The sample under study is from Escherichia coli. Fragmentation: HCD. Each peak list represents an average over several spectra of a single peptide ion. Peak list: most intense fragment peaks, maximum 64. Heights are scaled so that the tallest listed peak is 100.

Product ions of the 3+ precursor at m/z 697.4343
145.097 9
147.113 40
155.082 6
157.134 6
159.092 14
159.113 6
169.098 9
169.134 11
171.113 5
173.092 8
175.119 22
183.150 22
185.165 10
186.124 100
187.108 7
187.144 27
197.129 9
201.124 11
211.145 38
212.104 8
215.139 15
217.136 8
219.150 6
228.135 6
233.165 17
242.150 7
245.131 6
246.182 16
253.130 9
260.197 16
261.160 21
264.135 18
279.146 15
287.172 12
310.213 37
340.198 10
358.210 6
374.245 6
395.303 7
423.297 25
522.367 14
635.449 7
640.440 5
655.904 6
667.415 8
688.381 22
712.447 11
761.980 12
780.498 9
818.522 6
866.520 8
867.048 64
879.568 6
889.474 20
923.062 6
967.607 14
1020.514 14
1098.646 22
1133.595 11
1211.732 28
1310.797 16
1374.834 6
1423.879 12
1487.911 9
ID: ATGKPLVLVLMNGRPLALVK
Probability correct: 0.99
PTMs: none | Share of listed intensity explained: 45% | Organism: Escherichia coli
Fragment annotation: 867.048 y16++; 147.113 y1+; 310.213 int. PLV; 1211.732 y11+; 423.297 int. PLVL; 1098.646 y10+; 246.182 y2+; 1310.797 y12+; 967.607 y9+; 522.367 int. PLVLV; 1423.879 y13+; 761.980 y14++; 287.172 int. TGK; 712.447 y13++; 340.198 b4-H2O+; 780.498 b8+; 145.097 a2+; 173.092 b2+; 667.415 b7+; 212.104 b3-H2O+; 866.520 b17++; 635.449 int. PLVLVL; 923.062 b18++; 155.082 b2-H2O+; 879.568 b9+; 655.904 y12++; 228.135 b5++; 358.210 b4+; 818.522 y15++; 640.440 y6+